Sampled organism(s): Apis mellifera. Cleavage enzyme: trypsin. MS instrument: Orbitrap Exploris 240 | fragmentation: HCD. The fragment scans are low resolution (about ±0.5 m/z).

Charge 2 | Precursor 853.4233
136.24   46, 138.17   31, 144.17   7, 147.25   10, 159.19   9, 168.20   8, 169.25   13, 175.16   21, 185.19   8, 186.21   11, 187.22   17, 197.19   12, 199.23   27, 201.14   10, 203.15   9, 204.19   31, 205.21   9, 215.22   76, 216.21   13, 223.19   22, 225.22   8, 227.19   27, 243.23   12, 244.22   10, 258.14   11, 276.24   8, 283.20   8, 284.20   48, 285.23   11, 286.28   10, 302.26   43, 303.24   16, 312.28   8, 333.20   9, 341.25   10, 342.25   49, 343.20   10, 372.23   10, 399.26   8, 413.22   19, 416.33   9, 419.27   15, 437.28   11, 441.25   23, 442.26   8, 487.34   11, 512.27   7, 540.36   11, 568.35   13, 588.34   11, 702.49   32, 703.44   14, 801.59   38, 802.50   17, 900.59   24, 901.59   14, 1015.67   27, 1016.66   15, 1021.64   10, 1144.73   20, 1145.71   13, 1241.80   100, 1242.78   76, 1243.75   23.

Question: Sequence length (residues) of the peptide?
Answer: 15 residues long.

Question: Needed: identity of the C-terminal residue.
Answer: Arginine, written R.

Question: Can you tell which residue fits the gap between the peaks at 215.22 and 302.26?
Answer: The gap comes to 87.04. The residue that fits is serine (S), residue mass 87.03.

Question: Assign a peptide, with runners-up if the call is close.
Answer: VDSYPEDVVNTAIQR [firm]

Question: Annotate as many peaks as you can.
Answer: 136.24 immonium Y | 175.16 y1 | 187.22 a2 | 197.19 b2-H2O | 215.22 b2 | 284.20 b3-H2O | 302.26 b3 | 303.24 y2 | 399.26 y3-NH3 | 416.33 y3 | 437.28 a4 | 487.34 y4 | 588.34 y5 | 702.49 y6 | 703.44 y6 isotope | 801.59 y7 | 802.50 y7 isotope | 900.59 y8 | 901.59 y8 isotope | 1015.67 y9 | 1016.66 y9 isotope | 1144.73 y10 | 1145.71 y10 isotope | 1241.80 y11 | 1242.78 y11 isotope

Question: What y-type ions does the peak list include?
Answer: y1, y2, y3, y4, y5, y6, y7, y8, y9, y10 and y11.

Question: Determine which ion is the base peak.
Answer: That peak, m/z 1241.80, is y11: the last 11 residues (PEDVVNTAIQR), charge 1+.

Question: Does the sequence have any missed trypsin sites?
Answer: None present.

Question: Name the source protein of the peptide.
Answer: Uncharacterized protein LOC100577844 isoform X1 (100577844, A0A7M7G9Y8), residues 115 to 129.